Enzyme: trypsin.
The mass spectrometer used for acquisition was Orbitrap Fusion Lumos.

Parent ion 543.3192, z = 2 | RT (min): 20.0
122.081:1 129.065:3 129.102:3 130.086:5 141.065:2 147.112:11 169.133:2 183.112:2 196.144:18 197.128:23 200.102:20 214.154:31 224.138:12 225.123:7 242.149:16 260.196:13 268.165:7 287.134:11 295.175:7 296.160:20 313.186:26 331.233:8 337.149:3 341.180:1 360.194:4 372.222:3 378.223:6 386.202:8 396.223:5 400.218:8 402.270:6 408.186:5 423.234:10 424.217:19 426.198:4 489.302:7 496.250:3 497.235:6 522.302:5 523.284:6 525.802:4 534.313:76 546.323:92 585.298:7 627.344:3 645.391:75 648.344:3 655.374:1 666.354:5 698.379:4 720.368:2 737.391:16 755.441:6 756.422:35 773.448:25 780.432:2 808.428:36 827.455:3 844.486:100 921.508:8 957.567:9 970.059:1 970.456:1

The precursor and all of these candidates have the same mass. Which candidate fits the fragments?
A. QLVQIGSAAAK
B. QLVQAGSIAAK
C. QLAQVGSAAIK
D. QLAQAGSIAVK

Option C.

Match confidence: firm, 99%
Ions assigned:
129.102 y1-H2O+
130.086 y1-NH3+
147.112 y1+
200.102 internal-AQ
214.154 a2+
224.138 b2-H2O+
225.123 b2-NH3+
242.149 b2+
260.196 y2+
287.134 internal-GSAA
295.175 b3-H2O+
296.160 b3-NH3+
313.186 b3+
331.233 y3+
378.223 y8-H2O++
402.270 y4+
423.234 b4-H2O+
424.217 b4-NH3+
489.302 y5+
522.302 b5-H2O+
523.284 b5-NH3+
534.313 precursor-H2O++
546.323 y6+
645.391 y7+
666.354 b7-H2O+
737.391 b8-H2O+
755.441 y8-H2O+
756.422 y8-NH3+
773.448 y8+
808.428 b9-H2O+
827.455 y9-NH3+
844.486 y9+
921.508 b10-H2O+
957.567 y10+